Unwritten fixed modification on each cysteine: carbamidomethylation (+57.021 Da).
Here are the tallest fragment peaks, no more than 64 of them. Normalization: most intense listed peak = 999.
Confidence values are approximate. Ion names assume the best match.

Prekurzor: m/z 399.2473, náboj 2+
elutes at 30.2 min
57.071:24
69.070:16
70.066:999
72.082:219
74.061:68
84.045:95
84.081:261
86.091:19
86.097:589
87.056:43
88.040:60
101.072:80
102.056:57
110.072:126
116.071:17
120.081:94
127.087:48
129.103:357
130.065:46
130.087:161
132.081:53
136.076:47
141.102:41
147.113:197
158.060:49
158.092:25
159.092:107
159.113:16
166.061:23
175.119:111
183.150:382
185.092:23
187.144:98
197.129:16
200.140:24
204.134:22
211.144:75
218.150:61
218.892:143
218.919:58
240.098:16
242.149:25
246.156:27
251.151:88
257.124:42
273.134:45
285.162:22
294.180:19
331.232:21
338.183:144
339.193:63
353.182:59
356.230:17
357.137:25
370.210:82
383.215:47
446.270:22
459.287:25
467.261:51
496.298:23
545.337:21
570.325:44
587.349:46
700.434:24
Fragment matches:
mz,ion
70.07,immonium P
84.05,immonium Q-NH3
84.08,immonium K-NH3
86.10,immonium L/I
101.07,immonium Q
129.10,y(1)-H2O
130.09,y(1)-NH3
147.11,y(1)
183.15,a(2)
200.14,y(2)-H2O
211.14,b(2)
218.15,y(2)
242.15,internal-LQ
257.12,internal-QQ
294.18,y(5)^2+
331.23,y(3)
370.21,internal-LQQ
459.29,y(4)
467.26,b(4)
570.33,y(5)-NH3
587.35,y(5)
700.43,y(6)
Possible identities: {"PLQQLAK": "fairly confident, 95%"}
Calculated mass: 796.4807 Da
Mass error: -0.8 ppm
Cleavages seen: 6 of 6
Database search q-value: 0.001
Protein: N(Alpha)-acetyltransferase 15/16, isoform A (Naa15-16, Q9VWI2)
Position in protein: 668-674
Taxon: Drosophila melanogaster
Order not fixed by the main ion series: none

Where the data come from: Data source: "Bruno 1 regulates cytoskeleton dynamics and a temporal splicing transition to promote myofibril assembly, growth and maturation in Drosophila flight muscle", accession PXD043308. Organism of origin: Drosophila melanogaster. Experimental condition: material: flight muscle. The proteins had been digested by trypsin. Note that the data were acquired on Q Exactive HF with HCD fragmentation.